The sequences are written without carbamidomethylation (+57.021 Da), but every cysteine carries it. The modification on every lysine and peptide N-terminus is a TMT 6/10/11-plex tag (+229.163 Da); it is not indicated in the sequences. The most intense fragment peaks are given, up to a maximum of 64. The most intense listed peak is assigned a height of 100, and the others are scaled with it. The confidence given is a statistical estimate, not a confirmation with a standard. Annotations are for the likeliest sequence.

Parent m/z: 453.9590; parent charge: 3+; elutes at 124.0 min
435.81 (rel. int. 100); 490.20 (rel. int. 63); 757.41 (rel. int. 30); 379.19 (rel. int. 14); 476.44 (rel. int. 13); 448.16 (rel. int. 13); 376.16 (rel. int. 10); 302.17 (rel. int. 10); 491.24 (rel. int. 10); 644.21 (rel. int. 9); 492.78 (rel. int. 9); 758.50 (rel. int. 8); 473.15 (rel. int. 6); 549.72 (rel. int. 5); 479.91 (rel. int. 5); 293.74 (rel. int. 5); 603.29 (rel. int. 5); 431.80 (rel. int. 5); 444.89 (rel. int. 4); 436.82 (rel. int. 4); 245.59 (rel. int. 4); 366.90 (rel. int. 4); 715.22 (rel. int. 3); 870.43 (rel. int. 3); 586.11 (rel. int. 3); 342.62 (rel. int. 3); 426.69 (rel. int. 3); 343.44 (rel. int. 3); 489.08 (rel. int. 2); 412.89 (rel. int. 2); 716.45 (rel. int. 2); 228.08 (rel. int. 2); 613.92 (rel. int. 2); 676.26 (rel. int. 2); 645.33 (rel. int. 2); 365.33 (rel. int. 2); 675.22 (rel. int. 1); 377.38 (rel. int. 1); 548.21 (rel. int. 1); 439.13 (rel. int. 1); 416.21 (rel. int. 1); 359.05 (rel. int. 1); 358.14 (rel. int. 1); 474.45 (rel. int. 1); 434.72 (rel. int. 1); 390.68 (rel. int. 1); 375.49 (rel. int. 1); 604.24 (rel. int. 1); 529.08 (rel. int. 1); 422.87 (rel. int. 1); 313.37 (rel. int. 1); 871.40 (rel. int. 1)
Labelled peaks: y1 +K 376.16, y2 +N 490.20, y2++ 245.59, y3 +I 603.29, y3++ 302.17, b4 644.21, b5 +I 757.41, b5++ 379.19, b6 +I 870.43, b6++ 435.81, b7++ +N 492.78, b6-H2O++ 426.69, parent-H2O+++ 448.16, y2 M+1 491.24, y3 M+1 604.24, b4 M+1 645.33, b5 M+1 758.50, b6 M+1 871.40
Best hit: SVIDIINK, near certain, 98%
Modifications: only the fixed ones
Chemical formula: C56[13C]8H112N12[15N]2O17
Precursor mass error: +0.9 ppm
Share of listed intensity explained: 76%

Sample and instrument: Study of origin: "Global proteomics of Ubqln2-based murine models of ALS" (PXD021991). The study covers Homo sapiens and Mus musculus. Sample details: material: hippocampus; tmt channels: Ubqln2 knockout and wild type littermates mixed; method: TMT10-plex SPS-MS3, Orbitrap Fusion; fraction: 5. Protein cleavage by trypsin. Frag. method: CID. Fragment masses are of low resolution, good to about 0.5 m/z.